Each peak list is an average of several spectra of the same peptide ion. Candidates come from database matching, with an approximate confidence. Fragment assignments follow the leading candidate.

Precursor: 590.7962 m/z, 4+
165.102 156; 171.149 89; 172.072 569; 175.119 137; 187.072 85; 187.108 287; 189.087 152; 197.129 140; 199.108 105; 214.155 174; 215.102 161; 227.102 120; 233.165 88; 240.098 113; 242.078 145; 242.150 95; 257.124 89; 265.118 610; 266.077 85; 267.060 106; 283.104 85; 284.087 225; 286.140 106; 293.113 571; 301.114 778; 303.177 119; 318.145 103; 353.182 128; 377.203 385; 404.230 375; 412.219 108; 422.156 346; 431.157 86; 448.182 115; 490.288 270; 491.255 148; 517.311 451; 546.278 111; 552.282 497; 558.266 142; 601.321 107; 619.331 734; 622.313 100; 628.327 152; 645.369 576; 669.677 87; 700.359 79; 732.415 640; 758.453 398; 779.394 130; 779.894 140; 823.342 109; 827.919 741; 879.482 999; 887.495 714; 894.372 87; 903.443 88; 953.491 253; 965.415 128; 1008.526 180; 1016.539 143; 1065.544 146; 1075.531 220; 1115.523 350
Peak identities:
175.119	y1
404.230	y3
491.255	y4
903.443	y7
1115.523	y9
558.266	y9++
622.313	y10++
700.359	y12++
779.394	y14++
827.919	y15++
552.282	y15+++
189.087	b2
318.145	b3-H2O
412.219	PGTGV internal
779.894	y14++ isotope
First choice: STFQ(deam)QLPGTGVKPDQFHSQTR
ID confidence: 0.50
Could also be: STFQQ(deam)LPGTGVKPDQFHSQTR (0.45)
Same sequence; the site is what is uncertain.

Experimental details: Organism: Escherichia coli. The experiment used HCD for fragmentation.